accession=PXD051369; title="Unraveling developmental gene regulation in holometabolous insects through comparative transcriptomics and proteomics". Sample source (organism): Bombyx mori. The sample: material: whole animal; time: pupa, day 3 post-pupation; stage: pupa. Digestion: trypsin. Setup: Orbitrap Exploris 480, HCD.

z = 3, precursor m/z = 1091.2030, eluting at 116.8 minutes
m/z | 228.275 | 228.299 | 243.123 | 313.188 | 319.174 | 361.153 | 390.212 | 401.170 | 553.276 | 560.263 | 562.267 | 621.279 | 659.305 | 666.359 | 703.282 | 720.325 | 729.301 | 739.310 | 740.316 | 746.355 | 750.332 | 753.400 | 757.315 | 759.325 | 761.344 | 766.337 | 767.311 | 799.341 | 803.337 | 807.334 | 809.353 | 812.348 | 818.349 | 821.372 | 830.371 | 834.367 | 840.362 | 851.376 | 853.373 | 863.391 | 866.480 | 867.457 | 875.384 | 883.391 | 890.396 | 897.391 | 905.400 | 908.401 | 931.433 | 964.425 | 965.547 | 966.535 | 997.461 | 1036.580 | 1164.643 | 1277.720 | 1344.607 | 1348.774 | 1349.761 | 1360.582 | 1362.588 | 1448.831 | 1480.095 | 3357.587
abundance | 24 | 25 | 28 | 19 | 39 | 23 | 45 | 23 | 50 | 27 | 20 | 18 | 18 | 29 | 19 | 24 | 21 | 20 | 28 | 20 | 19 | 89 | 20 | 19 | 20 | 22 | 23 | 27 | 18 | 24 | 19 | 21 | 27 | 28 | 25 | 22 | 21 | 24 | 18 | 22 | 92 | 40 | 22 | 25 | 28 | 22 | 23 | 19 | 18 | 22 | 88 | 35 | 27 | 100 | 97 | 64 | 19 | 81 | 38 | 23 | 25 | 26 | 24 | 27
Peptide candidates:
- MTQIM(ox)FETFNSPAM(ox)YVAIQAVLSLYASGR (very likely)
- M(ox)TQIMFETFNSPAM(ox)YVAIQAVLSLYASGR (long shot)
The doubt is over which residue is modified.
Mods: oxidation on M5 and oxidation on M14
Theoretical neutral mass: 3270.5763 Da
Precursor error: +3.3 ppm
Intensity explained: 44%
Cleavages seen: 14 of 28
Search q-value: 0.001
From protein: Actin, muscle-type A1 (P07836)
Protein positions: 120-148
Taxon: Bombyx mori
Neutral mass: 3270.587 Da
Residues the ladder does not order: M1-Q3, I4-M5, F6-E7, T8-V16, S27-R29
Peak assignments for the first candidate: 313.188 [internal AIQ], 319.174 [y3], 361.153 [b3], 390.212 [y4], 553.276 [y5], 621.279 [b5], 666.359 [y6], 750.332 [b6-H2O], 753.400 [y7], 866.480 [y8], 897.391 [b7], 965.547 [y9], 1036.580 [y10], 1164.643 [y11], 1277.720 [y12], 1348.774 [y13]